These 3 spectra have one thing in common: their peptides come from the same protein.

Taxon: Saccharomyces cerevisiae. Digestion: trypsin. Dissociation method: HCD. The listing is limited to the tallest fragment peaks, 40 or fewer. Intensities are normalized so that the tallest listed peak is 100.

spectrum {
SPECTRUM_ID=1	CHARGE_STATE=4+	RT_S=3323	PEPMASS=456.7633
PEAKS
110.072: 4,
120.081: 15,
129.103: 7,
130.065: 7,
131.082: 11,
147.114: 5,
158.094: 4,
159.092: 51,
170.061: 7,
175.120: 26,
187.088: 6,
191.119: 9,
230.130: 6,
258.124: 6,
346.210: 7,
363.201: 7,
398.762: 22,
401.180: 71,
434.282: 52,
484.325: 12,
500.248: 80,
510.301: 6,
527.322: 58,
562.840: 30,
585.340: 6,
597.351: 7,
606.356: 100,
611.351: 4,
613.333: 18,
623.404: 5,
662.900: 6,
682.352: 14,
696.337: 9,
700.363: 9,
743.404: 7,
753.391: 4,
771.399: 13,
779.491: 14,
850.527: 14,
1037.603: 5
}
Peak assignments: 175.120 is y1, 484.325 is y4, 398.762 is y7++, 434.282 is y8++, 527.322 is y9++, 562.840 is y10++, 606.356 is y11++, 662.900 is y12++, 401.180 is b3, 500.248 is b4, 613.333 is b5, 700.363 is b6, 771.399 is b7, 158.094 is y1-NH3, 623.404 is y5-NH3, 779.491 is y7-NH3, 850.527 is y8-NH3, 597.351 is y11-H2O++, 682.352 is b6-H2O, 753.391 is b7-H2O, 585.340 is a5, 743.404 is a7, 230.130 is int AW-CO, 258.124 is int AW, 159.092 is imm W
Top hit: REDVLSAWAGVRPLVR (99%)

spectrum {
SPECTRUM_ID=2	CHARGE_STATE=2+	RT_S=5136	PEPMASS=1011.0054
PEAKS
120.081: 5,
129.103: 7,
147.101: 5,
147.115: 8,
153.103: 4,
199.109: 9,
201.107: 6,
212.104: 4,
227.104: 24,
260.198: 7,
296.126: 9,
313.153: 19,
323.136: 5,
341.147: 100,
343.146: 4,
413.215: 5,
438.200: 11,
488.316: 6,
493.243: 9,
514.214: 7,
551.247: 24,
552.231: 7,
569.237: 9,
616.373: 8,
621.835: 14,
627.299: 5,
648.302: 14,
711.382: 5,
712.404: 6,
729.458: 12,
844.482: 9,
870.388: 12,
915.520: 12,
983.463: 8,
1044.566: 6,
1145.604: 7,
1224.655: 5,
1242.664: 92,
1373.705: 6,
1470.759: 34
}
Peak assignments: 147.115 is y1, 260.198 is y2, 488.316 is y4, 616.373 is y5, 729.458 is y6, 844.482 is y7, 915.520 is y8, 1044.566 is y9, 1145.604 is y10, 1242.664 is y11, 621.835 is y11++, 1373.705 is y12, 1470.759 is y13, 551.247 is b5, 648.302 is b6, 129.103 is y1-H2O, 1224.655 is y11-H2O, 199.109 is int PT, 212.104 is int NP, 227.104 is int PE, 323.136 is int PEN-H2O, 341.147 is int PEN, 343.146 is int NPM, 438.200 is int PENP, 514.214 is int PTEAD, 627.299 is int PTEADI
Top hit: [-17.0265]-QVPENPMPTEADIQDILK (99%)

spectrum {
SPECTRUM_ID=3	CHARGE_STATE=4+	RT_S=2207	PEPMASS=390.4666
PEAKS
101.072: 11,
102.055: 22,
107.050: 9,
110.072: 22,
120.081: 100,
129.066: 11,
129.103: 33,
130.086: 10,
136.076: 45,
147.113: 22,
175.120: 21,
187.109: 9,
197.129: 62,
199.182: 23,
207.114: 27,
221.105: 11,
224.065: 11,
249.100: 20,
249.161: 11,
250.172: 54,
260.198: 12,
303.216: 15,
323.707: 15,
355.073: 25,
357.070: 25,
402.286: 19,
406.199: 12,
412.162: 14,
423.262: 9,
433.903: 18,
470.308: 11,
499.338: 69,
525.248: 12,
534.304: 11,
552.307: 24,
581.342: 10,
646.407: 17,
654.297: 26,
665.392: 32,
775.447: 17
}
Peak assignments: 175.120 is y1, 303.216 is y2, 402.286 is y3, 499.338 is y4, 250.172 is y4++, 646.407 is y5, 323.707 is y5++, 775.447 is y6, 654.297 is b5-NH3, 102.055 is a1, 197.129 is int PV, 406.199 is int YIE, 101.072 is imm Q, 110.072 is imm H, 120.081 is imm F, 136.076 is imm Y
Top hit: ELQHYIEFPVKR (99%)

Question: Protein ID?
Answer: Glycerol-3-phosphate dehydrogenase, mitochondrial (GUT2, P32191).

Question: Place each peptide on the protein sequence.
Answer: QVPENPMPTEADIQDILK (379-396), ELQHYIEFPVKR (397-408), REDVLSAWAGVRPLVR (408-423).

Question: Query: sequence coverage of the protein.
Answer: Coverage 7% (45/649 residues).